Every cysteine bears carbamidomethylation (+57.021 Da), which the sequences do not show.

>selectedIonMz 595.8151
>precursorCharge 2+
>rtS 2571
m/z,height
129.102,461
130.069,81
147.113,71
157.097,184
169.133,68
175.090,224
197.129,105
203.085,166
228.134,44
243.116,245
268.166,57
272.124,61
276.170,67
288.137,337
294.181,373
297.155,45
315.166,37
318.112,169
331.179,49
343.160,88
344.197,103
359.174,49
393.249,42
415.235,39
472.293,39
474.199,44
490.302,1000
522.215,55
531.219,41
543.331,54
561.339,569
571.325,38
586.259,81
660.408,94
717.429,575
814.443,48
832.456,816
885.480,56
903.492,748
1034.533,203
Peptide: GVMADGVAPVFK
Confidence: high
Alternatives: nothing close
Molecular formula: C54H87N13O15S
Calculated mass: 1189.6165 Da
Precursor mass error: -0.7 ppm
Bonds covered: 10 of 11
Organism: Homo sapiens
Order not shown by the fragments: G1-V2
Annotation:
490.302,y4
832.456,y8
903.492,y9
717.429,y7
561.339,y5
129.102,a2
294.181,y2
288.137,b3
175.090,int(MA-CO)
1034.533,y10
157.097,b2
318.112,int(MAD)
203.085,int(MA)
197.129,int(PV)
344.197,int(PVF)
660.408,y6
343.160,int(ADGV)
147.113,y1
169.133,int(PV-CO)
276.170,y2-H2O
272.124,int(DGV)
268.166,int(VAP)
885.480,y9-H2O
331.179,a4
359.174,b4
814.443,y8-H2O
474.199,b5
228.134,int(GVA)
393.249,y3
531.219,b6
472.293,y4-H2O
415.235,int(APVF)

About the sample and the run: The sample was prepared from Homo sapiens. The fragments were produced by HCD.